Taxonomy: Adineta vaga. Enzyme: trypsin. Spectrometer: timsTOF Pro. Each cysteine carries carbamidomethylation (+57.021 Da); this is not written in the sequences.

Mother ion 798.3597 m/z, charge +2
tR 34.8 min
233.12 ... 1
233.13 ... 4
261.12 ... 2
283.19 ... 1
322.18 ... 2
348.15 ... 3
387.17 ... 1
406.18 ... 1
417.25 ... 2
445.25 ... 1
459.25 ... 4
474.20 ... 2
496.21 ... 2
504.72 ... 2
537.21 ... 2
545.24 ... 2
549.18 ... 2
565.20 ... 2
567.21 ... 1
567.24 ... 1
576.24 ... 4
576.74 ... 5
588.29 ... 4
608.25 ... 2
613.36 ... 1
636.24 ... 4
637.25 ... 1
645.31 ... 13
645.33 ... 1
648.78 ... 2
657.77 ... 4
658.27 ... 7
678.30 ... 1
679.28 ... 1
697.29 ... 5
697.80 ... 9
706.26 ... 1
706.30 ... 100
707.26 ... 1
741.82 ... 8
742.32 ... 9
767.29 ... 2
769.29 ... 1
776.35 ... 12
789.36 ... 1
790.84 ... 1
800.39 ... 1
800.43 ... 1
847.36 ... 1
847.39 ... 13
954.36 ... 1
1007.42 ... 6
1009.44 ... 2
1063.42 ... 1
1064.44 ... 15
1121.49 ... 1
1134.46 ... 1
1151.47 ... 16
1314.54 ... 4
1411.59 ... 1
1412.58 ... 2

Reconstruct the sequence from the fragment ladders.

A neutral mass of 1594.705 Da follows from the precursor at m/z 798.3597 with charge 2+.

y series read C-terminus first; origin at water plus a proton (19.018):
y2 322.18: +303.16 = maybe F + R; order not shown
y3 459.25: +137.07 = H
y4 588.29: +129.04 = E
y5 645.31: +57.02 = G
y6 776.35: +131.04 = M
y7 847.39: +71.04 = A
y8 1007.42: +160.03 = C(+57.02)
y9 1064.44: +57.02 = G
y10 1151.47: +87.03 = S
y11 1314.54: +163.07 = Y
y12 1411.59: +97.05 = P
What remains between the final y ion and the whole peptide (MH+)? 184.12 = maybe A + L/I; order not shown

What the steps support is <gap 184.12>PYSGCAMGEH<gap 303.16>; they leave the rest open.

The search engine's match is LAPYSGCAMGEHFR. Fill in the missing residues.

184.12 Da is LA, whose residues add up to 184.121.
303.16 Da is FR, whose residues add up to 303.170.
Calculated mass 1594.702 Da; observed 1594.705 Da.

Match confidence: 0.99
Peak identities: 233.13 int PY-CO, 261.12 int PY, 322.18 y2, 348.15 int PYS, 417.25 a4, 445.25 b4, 459.25 y3, 567.24 y10-H2O++, 576.24 y10++, 576.74 y10++ 13C, 588.29 y4, 636.24 int PYSGCA, 645.31 y5, 657.77 y11++, 697.29 y12-H2O++, 697.80 y12-H2O++ 13C, 706.30 y12++, 741.82 y13++, 742.32 y13++ 13C, 776.35 y6, 789.36 prec-H2O++, 847.39 y7, 1007.42 y8, 1064.44 y9, 1134.46 y10-NH3, 1151.47 y10, 1314.54 y11, 1411.59 y12, 1412.58 y12 13C